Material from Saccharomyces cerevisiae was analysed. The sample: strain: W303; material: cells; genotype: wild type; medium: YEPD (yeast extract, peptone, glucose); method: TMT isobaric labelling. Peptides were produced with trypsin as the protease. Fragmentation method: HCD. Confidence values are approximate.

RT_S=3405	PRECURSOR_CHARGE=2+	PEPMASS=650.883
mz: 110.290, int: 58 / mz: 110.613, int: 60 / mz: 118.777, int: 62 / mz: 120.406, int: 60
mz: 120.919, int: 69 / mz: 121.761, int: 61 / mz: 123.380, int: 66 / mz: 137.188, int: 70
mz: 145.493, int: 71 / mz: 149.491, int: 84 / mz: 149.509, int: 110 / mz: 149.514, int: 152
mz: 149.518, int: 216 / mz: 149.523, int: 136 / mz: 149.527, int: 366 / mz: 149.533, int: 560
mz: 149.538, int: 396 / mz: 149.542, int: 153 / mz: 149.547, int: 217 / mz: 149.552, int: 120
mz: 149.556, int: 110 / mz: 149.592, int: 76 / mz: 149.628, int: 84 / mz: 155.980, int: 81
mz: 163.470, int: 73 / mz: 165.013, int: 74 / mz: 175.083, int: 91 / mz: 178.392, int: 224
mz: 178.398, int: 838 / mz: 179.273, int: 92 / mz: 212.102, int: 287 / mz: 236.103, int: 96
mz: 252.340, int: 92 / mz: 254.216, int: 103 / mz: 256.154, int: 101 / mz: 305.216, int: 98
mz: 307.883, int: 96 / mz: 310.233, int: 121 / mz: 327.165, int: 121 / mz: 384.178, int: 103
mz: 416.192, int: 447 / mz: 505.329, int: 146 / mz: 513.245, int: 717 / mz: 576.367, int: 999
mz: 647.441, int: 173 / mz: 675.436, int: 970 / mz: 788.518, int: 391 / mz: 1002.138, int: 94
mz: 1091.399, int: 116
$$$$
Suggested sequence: [TMTpro]-TVAVLPPNW (prob. 0.98)
PTMs: a TMTpro tag on the N-terminus | Source protein: Small ribosomal subunit protein uS15 (RPS13, P05756) | Neutral mass: 1299.751 Da | Order not shown by the fragments: T1-V2, P7-W9
Peak labels:
576.367,b3+
675.436,b4+
513.245,y4+
416.192,y3+
788.518,b5+
647.441,a4+
505.329,b2+
305.216,cleaved tag